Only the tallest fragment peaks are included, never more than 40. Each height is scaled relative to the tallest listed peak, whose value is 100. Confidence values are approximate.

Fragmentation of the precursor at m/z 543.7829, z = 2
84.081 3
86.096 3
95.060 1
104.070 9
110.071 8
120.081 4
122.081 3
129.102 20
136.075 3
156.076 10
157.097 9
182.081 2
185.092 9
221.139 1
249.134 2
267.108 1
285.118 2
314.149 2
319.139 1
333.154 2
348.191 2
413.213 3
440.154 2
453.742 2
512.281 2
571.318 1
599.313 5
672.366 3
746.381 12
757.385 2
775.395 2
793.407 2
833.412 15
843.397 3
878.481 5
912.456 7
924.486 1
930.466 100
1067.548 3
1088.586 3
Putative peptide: GVPSFSVKEH, probability 0.99
Modifications: none | Formula: C49H75N13O15 | Share of listed intensity explained: 77% | Bond coverage: 8 of 9 | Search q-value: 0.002 | Order taken from the database: G1-V2
Matched peaks: 930.466 = y8; 129.102 = a2; 833.412 = y7; 746.381 = y6; 156.076 = y1; 185.092 = int PS; 157.097 = b2; 110.071 = imm(H); 912.456 = y8-18; 599.313 = y5; 120.081 = imm(F); 413.213 = y3; 84.081 = imm(K-17); 512.281 = y4; 285.118 = y2; 267.108 = y2-18

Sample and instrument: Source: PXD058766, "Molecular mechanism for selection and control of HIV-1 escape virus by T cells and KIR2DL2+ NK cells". The study covers Homo sapiens and Human immunodeficiency virus 1. Recorded for this sample: strain: CD4.221-C*12:02; material: B lymphoblastoid cells; treatment: HIV-1 NL4-3 infection; genotype: virus wild type; time: 3 days post infection; extract: HLA class I peptides (W6/32 immunoprecipitation); fraction: even fraction pool. Keep in mind that nobody digested this sample with a protease before measuring it. MS used: Q Exactive HF.